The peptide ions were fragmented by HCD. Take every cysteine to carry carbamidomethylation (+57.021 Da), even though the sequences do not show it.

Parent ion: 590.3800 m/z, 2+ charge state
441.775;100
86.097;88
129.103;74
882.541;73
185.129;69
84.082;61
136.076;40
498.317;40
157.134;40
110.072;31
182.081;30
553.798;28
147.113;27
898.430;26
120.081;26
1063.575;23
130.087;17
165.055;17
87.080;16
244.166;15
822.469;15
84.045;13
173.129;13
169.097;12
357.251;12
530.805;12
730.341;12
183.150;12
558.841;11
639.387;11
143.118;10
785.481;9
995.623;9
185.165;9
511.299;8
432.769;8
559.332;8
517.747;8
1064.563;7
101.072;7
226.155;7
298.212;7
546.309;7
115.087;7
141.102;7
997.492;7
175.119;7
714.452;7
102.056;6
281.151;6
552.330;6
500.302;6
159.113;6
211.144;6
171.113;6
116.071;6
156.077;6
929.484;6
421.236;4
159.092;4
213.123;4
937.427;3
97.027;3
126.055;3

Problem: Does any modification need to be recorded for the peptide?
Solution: No modification to report.

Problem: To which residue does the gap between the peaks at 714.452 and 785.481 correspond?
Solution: The residue matching the gap of 71.029 is alanine (A), residue mass 71.037.

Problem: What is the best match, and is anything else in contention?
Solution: AILPALKQTPK (99%)

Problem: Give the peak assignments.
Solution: imm Q-NH3 (84.045), imm K-NH3 (84.082), imm L/I (86.097), imm Q (101.072), y1-H2O (129.103), y1-NH3 (130.087), internal-PA-CO (141.102), y1 (147.113), a2 (157.134), internal-PA (169.097), internal-LP-CO (183.150), b2 (185.129), internal-LP (211.144), y2-H2O (226.155), y2 (244.166), b3 (298.212), y8-H2O++ (432.769), y8++ (441.775), y9++ (498.317), internal-PALKQT (639.387), y6 (714.452), y7 (785.481), y8 (882.541), y9 (995.623)